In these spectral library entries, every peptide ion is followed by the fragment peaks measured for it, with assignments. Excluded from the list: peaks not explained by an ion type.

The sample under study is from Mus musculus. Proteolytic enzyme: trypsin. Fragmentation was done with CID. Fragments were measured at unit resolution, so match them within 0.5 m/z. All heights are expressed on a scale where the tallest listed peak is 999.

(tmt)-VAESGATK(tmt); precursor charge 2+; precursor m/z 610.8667
376.32 187 [y1]
400.27 152 [b2]
477.41 278 [y2]
501.36 75 [a3]
529.35 533 [b3]
530.16 78 [b3 isotope]
602.07 999 [precursor-H2O++]
616.36 38 [b4]
692.43 605 [y5]
726.38 71 [b6-H2O]
744.47 359 [b6]
803.53 51 [y6-H2O]
821.51 281 [y6]
845.46 198 [b7]
Reliability: strong, 95%

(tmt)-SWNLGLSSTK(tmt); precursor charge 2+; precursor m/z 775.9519
289.17 33 [a1]
317.19 62 [b1]
376.33 114 [y1]
475.30 79 [a2]
477.43 85 [y2]
503.24 79 [b2]
564.37 142 [y3]
589.21 45 [a3]
617.32 268 [b3]
618.23 32 [b3 isotope]
651.42 343 [y4]
702.45 166 [a4]
730.46 411 [b4]
759.42 36 [a5]
764.54 120 [y5]
767.16 999 [precursor-H2O++]
787.51 223 [b5]
821.48 689 [y6]
872.48 40 [a6]
900.62 245 [b6]
901.68 41 [b6 isotope]
934.57 251 [y7]
987.58 164 [b7]
1031.53 41 [y8-NH3]
1048.60 308 [y8]
1056.54 40 [b8-H2O]
1074.58 81 [b8]
1157.63 37 [b9-H2O]
1175.61 98 [b9]
1234.67 213 [y9]
Reliability: very strong, 99%

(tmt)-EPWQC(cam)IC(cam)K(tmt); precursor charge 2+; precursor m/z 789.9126
331.24 80 [a1]
359.16 254 [b1]
376.25 131 [y1]
610.91 149 [y7++]
614.37 71 [a3]
649.40 96 [y3]
770.49 127 [b4]
781.05 458 [precursor-H2O++]
809.45 175 [y4]
920.41 70 [y5-NH3]
937.54 135 [y5]
1043.53 90 [b6]
1203.53 143 [b7]
1220.63 999 [y7]
1221.68 158 [y7 isotope]
Reliability: very strong, 99%

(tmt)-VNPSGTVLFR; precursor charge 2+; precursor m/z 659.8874
301.24 140 [a1]
305.23 68 [y2-NH3]
329.23 236 [b1]
415.39 44 [a2]
418.29 55 [y3-NH3]
443.34 369 [b2]
540.37 50 [b3]
610.34 40 [b4-NH3]
651.04 515 [precursor-H2O++]
692.50 34 [y6]
767.45 79 [b6-H2O]
779.49 52 [y7]
785.45 128 [b6]
876.58 646 [y8]
884.56 295 [b7]
972.60 47 [y9-H2O]
973.55 64 [y9-NH3]
990.56 999 [y9]
991.70 59 [y9 isotope]
997.62 399 [b8]
1144.65 259 [b9]
Reliability: very strong, 99%

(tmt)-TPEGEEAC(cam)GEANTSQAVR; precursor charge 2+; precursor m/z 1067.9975
331.38 395 [b1]
557.43 206 [b3]
661.36 211 [y6]
743.33 434 [b5]
829.29 481 [y8-NH3]
844.45 478 [a6]
872.49 427 [b6]
1014.40 467 [y10-H2O]
1032.41 636 [y10]
1059.79 999 [precursor-NH3++]
1103.58 280 [b8]
1192.45 674 [y11]
1289.54 276 [b10]
1392.77 319 [y13]
1578.71 411 [y15]
1960.74 203 [b17]
Reliability: very strong, 99%